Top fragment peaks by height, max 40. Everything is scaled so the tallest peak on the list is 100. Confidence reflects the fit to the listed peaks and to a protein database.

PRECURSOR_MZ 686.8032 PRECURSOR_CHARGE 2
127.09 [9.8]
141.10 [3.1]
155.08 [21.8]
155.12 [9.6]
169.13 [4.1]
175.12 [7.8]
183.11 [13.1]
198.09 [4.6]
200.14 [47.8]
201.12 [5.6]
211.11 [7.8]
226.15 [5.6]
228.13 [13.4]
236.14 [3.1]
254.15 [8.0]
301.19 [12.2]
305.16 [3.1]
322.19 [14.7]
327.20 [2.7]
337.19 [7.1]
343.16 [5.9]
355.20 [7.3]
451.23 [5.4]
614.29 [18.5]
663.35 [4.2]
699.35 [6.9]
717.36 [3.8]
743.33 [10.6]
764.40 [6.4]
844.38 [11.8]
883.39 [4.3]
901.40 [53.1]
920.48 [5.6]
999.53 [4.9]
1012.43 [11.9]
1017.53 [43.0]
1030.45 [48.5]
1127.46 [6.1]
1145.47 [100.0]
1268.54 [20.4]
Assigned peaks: {"175.12": "y1", "322.19": "y2", "451.23": "y3", "614.29": "y4", "743.33": "y5", "844.38": "y6", "901.40": "y7", "1030.45": "y8", "1145.47": "y9", "228.13": "b2", "343.16": "b3", "305.16": "y2-NH3", "883.39": "y7-H2O", "1012.43": "y8-H2O", "1127.46": "y9-H2O", "211.11": "b2-NH3", "200.14": "a2"}
Peptide call: NLDEGTEYEFR (0.99)
Mods: none
Share of listed intensity explained: 64%
Bond coverage: 9 of 10
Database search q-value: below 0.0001
Order not fixed by the main ion series: N1-L2
Likely also present: GPVTPGVTGFGTPGK (2+), giving b2 155.08, b3 254.15, y3 301.19, b4 355.20, y7 663.35, y8 764.40, y10 920.48, y11 1017.53

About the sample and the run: The specimen is from Schistosoma mansoni. Conditions of this sample: material: esophageal fragment of adult worm; time: adult, 45 days after mouse infection. The digestion used trypsin. The measurements were made on Q Exactive HF.